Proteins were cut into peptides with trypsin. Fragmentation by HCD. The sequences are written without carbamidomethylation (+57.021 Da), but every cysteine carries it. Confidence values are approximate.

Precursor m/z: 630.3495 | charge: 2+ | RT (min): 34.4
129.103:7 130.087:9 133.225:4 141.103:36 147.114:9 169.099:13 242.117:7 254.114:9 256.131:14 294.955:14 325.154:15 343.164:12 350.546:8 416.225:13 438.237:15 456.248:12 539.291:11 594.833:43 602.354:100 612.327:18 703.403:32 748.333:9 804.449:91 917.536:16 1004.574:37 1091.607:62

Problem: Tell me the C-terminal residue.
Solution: Lysine, i.e. K.

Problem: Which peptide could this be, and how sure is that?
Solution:
- APSSLTTPGSTLK (0.99)

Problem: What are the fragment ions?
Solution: y6 602.354; y8 804.449; y11 1091.607; y12^2 594.833; y10 1004.574; a2 141.103; y7 703.403; y9 917.536; b5-H2O 438.237; b4-H2O 325.154; b3 256.131; b2 169.099; b4 343.164; b5 456.248; b6-H2O 539.291; y1 147.114; y1-NH3 130.087; y1-H2O 129.103; internal-PGS 242.117